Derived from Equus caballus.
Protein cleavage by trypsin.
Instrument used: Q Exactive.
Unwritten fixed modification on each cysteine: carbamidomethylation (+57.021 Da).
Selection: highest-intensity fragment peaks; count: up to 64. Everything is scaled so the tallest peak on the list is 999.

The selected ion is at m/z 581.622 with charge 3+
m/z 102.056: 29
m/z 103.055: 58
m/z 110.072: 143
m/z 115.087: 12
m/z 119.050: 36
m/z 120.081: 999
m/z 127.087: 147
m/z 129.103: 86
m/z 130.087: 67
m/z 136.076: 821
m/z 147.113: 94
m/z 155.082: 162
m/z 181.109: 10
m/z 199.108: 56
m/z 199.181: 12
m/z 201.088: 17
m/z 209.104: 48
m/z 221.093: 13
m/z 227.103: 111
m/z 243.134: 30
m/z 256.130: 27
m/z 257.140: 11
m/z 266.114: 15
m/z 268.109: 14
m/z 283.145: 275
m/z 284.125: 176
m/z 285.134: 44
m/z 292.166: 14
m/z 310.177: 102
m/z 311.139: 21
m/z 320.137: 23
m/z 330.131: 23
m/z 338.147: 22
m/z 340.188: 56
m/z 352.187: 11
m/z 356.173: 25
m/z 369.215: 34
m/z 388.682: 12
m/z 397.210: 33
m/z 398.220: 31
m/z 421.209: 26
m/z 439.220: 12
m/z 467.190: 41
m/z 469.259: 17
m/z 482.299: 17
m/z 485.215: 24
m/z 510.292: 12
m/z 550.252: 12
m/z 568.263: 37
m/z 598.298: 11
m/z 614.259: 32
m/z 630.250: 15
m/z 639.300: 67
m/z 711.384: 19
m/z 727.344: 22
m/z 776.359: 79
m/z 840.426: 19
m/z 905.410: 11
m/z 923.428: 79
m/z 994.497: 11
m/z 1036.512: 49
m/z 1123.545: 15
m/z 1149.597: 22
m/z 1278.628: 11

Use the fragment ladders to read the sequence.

The precursor sits at m/z 581.622 with charge 3+, so the neutral mass is 1741.844 Da.

y series, reading in from the C-terminus, initial value water plus a proton (19.018):
y1 147.113: +128.095 = K
y2 310.177: +163.064 = Y
y3 439.220: +129.043 = E
y4 568.263: +129.043 = E
y5 639.300: +71.037 = A
y6 776.359: +137.059 = H
y7 923.428: +147.069 = F
y8 1036.512: +113.084 = L/I
y9 1149.597: +113.085 = L/I
y10 1278.628: +129.031 = E
Intact peptide (MH+) less the final y ion: 464.22 = a stretch of undetermined residues

The steps fix (464.22 Da)ELLFHAEEYK, where a mass stands for residues that they leave open. Each L may be isoleucine.

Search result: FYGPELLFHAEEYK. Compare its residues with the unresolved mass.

FYGP accounts for the 464.22 gap (calc. 464.206).
The peptide's calculated mass is 1741.835 Da.

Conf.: firm, 99%
Peak identities:
mz,ion
120.081,F immonium
136.076,Y immonium
283.145,a2
284.125,internal-GPE
155.082,internal-GP
127.087,internal-GP-CO
110.072,H immonium
227.103,internal-PE
310.177,y2
147.113,y1
129.103,y1-H2O
923.428,y7
776.359,y6
639.300,y5
130.087,y1-NH3
199.108,internal-PE-CO
340.188,internal-PEL
1036.512,y8
209.104,internal-HA
285.134,internal-FH
467.190,internal-HAEE
568.263,y4
397.210,internal-GPEL
398.220,internal-LFH
243.134,internal-EL
102.056,E immonium
421.209,y3-H2O
356.173,internal-FHA
485.215,internal-FHAE
330.131,internal-AEE
320.137,internal-HAE-H2O
1149.597,y9
338.147,internal-HAE
311.139,b2
469.259,internal-LFHA
201.088,internal-AE
266.114,internal-GPE-H2O
292.166,y2-H2O
221.093,internal-YG
439.220,y3
550.252,y4-H2O
388.682,y6²⁺
257.140,internal-FH-CO
1278.628,y10
905.410,y7-H2O
181.109,internal-HA-CO